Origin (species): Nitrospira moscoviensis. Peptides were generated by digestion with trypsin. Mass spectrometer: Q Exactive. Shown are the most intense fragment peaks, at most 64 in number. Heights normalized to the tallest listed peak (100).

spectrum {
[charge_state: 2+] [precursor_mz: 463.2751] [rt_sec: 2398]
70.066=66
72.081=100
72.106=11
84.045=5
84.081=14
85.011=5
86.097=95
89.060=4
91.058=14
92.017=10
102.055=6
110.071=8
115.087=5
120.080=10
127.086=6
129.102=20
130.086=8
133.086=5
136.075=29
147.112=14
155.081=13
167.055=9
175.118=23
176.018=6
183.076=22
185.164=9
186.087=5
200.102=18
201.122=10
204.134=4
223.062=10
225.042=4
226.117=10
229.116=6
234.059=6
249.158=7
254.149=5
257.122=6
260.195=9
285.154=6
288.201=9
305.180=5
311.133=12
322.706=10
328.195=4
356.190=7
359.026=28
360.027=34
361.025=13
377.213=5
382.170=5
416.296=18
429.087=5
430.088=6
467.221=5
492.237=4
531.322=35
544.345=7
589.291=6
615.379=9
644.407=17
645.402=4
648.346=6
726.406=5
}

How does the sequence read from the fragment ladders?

The precursor sits at m/z 463.2751 with charge 2+, so the neutral mass is 924.536 Da.

y series (read from the C-terminus; start 19.018, water plus a proton):
y1 175.118: +156.100 = R
y2 288.201: +113.083 = L/I
y3 416.296: +128.095 = K
y4 531.322: +115.026 = D
y5 644.407: +113.085 = L/I
Step from the final y ion to the whole peptide (MH+): 281.14 = a stretch that the mass alone does not identify

Result: {281.14}LDKLR, incomplete where a mass is shown. Each L may be isoleucine.

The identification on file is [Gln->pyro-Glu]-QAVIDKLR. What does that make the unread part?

- [Gln->pyro-Glu]-QAV: calculated 281.138, observed 281.14
Its calculated mass is 924.539 Da, and the precursor gives 924.536.

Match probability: 99%
Peak annotations: imm(V) (72.08) | a1 (84.05) | imm(K-NH3) (84.08) | imm(L/I) (86.10) | a2 (155.08) | y1 (175.12) | b2 (183.08) | internal ID-CO (201.12) | internal ID (229.12) | a3 (254.15) | y2 (288.20) | y5^2+ (322.71) | b4-H2O (377.21) | y3 (416.30) | y4 (531.32) | y5 (644.41)